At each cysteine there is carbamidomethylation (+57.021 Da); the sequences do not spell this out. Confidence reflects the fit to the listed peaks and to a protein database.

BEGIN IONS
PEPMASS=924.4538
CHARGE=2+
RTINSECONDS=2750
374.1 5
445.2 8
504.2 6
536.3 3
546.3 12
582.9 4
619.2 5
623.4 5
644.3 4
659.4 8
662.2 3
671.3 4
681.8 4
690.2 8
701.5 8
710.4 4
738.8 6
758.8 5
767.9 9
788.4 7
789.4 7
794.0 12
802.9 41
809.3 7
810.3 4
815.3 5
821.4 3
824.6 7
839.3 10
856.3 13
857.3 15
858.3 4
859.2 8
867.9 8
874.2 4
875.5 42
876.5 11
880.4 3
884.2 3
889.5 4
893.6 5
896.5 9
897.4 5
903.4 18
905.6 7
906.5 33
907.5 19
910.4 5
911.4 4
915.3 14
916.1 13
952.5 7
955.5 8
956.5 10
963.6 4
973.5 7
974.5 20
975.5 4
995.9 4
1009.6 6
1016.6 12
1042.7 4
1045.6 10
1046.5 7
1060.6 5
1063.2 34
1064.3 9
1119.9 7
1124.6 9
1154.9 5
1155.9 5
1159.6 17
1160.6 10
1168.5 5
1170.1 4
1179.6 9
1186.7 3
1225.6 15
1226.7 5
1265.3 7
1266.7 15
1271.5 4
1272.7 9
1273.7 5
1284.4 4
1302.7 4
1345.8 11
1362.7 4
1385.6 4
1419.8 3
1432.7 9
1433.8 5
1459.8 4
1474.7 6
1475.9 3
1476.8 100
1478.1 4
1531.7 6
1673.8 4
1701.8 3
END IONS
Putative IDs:
- ENTACLNAVSELTAAQR (confidence 99%)
Molecular formula: C74H126N24O29S
Precursor mass error: +4.7 ppm
Share of listed intensity explained: 38%
Bond coverage: 13 of 16
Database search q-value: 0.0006
Identified fragments: y3 (374.1), y4 (445.2), y5 (546.3), y6 (659.4), b6-H2O (671.3), y7 (788.4), y15-H2O^2 (794.0), y15^2 (802.9), b8-H2O (856.3), b8-NH3 (857.3), b8-NH3 iso1 (858.3), y8 (875.5), y8 iso1 (876.5), precursor-H2O^2 (915.3), b9-H2O (955.5), y9-H2O or b9-NH3 (956.5), b9 (973.5), y9 (974.5), y9 iso1 (975.5), y10 (1045.6), y10 iso1 (1046.5), b10 (1060.6), y11 (1159.6), y11 iso1 (1160.6), y12 (1272.7), y12 iso1 (1273.7), b12 (1302.7), b13-H2O (1385.6), y13 (1432.7), y13 iso1 (1433.8), b14 (1474.7), b14 iso1 (1475.9), b16 (1673.8), y16-NH3 (1701.8)

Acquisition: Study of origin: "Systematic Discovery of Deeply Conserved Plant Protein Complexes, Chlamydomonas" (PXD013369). The origin of the sample is Chlamydomonas reinhardtii. The sample: run type: fraction series; material: whole cells; fraction: 50. The enzyme used for digestion was trypsin. Fragmented by CID. Low-resolution MS/MS; allow 0.5 m/z on fragment masses.